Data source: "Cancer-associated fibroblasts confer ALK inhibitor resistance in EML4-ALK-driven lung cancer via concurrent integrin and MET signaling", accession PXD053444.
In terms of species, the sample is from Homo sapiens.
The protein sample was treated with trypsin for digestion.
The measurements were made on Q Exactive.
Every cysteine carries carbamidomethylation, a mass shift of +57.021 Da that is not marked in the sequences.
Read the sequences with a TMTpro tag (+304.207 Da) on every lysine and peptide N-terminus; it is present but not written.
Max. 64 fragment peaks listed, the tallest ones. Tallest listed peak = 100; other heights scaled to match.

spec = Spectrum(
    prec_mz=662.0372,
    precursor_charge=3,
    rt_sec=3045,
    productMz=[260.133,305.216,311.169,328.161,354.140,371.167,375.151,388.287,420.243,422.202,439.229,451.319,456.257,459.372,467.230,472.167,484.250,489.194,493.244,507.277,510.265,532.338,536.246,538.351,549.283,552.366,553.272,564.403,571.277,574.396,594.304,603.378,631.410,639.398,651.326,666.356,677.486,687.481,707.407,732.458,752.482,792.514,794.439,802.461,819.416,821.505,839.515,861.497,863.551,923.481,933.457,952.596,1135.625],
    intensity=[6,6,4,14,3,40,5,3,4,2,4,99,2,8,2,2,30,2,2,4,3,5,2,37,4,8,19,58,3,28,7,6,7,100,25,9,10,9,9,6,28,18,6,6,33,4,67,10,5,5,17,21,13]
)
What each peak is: whole tag at 305.216, internal STAD at 375.151, b1 at 420.243, y1 at 451.319, b2 at 507.277, y2 at 564.403, b3 at 594.304, b4 at 651.326, y3 at 677.486, y4 at 792.514, b6 at 819.416, y5 at 863.551, b7 at 933.457
Top hit: DSSGPANSTADLLK
Match confidence: 90%
PTMs: only the fixed ones
Calculated monoisotopic mass: 1983.0770 Da
Precursor mass error: +6.4 ppm
Backbone bonds with an ion: 11 of 13
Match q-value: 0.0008
Source protein: Tensin-1 (TNS1, Q9HBL0)
Taxon: Homo sapiens
Neutral mass: 1983.090 Da
Order taken from the database: P5-A6, S8-T9